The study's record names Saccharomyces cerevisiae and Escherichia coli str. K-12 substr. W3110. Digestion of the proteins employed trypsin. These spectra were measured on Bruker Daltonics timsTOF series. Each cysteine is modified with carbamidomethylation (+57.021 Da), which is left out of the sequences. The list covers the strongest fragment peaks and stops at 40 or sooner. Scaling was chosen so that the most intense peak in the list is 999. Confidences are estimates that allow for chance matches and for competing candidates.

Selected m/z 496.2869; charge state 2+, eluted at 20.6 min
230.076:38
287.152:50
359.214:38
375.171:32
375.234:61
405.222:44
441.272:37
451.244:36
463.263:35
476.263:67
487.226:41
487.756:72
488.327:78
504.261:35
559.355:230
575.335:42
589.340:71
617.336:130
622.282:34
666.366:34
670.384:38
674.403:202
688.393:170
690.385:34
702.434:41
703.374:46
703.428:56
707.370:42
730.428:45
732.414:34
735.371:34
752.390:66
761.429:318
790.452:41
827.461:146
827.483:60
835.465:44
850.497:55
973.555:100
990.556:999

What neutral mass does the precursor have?
The m/z less the proton mass (1.00728), all multiplied by 2, is 990.559 Da.

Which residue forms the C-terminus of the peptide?
R = arginine.

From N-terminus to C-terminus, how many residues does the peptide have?
Residue count: 8.

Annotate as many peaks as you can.
  375.23 y3
  488.33 y4
  559.36 y5
  688.39 y6
  504.26 b4
  617.34 b5
  730.43 b6
  670.38 y6-H2O
  827.48 y7-NH3
  287.15 b2-NH3
  487.23 b4-NH3
  405.22 a3
  476.26 a4

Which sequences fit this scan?
FREAILSR, 99%

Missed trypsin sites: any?
Missed cleavages: 1; C-terminal to R2.

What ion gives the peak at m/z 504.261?
The ion b4 accounts for m/z 504.261: the first 4 residues (FREA), charge 1+.

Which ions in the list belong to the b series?
b4, b5 and b6.